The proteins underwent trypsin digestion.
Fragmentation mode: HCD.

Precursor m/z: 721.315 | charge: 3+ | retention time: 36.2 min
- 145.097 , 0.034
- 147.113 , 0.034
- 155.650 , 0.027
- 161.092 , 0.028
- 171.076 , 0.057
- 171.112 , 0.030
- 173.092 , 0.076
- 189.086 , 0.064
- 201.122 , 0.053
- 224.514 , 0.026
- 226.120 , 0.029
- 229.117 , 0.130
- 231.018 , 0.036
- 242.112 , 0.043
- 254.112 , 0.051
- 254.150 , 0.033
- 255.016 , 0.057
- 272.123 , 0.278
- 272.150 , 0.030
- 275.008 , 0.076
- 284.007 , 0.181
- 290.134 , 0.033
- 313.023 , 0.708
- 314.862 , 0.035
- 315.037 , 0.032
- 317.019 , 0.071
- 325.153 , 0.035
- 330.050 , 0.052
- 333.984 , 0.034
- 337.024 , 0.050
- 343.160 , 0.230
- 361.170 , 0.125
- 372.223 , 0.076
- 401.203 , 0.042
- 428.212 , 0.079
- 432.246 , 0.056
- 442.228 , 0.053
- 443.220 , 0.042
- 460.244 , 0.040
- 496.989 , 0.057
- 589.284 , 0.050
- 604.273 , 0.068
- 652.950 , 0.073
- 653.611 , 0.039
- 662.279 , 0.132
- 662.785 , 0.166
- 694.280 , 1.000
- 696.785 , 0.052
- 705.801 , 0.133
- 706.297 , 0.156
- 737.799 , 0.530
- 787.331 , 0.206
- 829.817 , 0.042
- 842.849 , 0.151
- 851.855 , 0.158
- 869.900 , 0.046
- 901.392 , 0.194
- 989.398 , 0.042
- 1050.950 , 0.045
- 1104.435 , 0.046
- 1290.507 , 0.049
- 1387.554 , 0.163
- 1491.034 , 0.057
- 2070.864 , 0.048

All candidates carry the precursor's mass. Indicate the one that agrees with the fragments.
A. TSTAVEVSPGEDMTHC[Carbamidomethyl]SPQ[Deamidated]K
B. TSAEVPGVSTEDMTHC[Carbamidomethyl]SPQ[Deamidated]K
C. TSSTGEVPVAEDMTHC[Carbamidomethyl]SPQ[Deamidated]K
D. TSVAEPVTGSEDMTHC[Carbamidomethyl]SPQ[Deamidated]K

A. b and y ions with a match: 15 for A, 6 for B, 6 for C and 6 for D.

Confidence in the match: 99%
Peaks accounted for:
147.113 → y1
989.398 → y8
1104.435 → y9
1290.507 → y11
1387.554 → y12
694.280 → y12^2
737.799 → y13^2
787.331 → y14^2
901.392 → y16^2
189.086 → b2
290.134 → b3
361.170 → b4
460.244 → b5
589.284 → b6
851.855 → b16^2
443.220 → y4-NH3
171.076 → b2-H2O
272.123 → b3-H2O
343.160 → b4-H2O
442.228 → b5-H2O
842.849 → b16-H2O^2
161.092 → a2
432.246 → a5
145.097 → internal TA-CO
171.112 → internal AV
173.092 → internal TA
201.122 → internal VE-CO
229.117 → internal VE
242.112 → internal SPG
401.203 → internal TAVE